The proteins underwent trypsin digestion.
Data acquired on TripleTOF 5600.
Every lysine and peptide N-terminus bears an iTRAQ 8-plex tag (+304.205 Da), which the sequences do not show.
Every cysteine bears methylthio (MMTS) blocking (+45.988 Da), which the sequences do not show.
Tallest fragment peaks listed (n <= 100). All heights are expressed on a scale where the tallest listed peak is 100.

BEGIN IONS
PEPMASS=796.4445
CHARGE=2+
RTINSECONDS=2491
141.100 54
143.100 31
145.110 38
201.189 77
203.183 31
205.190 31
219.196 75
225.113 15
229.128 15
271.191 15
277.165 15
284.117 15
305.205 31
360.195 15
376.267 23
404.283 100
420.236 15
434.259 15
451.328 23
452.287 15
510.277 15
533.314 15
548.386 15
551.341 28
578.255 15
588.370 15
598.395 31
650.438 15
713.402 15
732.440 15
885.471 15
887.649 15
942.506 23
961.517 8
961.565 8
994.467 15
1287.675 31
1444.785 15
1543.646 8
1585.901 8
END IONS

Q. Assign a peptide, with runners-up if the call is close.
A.
1. VFVGGDDFK - 95%

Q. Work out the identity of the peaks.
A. y(2)+ (598.395) | y(3)+ (713.402) | y(5)+ (885.471) | b(1)+ (404.283) | b(2)+ (551.341)

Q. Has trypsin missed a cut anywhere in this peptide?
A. No.

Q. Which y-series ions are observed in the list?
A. y2, y3 and y5.

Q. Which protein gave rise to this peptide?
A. Inositol-3-phosphate synthase 1 (ISYNA1, Q9NPH2), residues 297 to 305.

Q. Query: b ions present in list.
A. b1 and b2.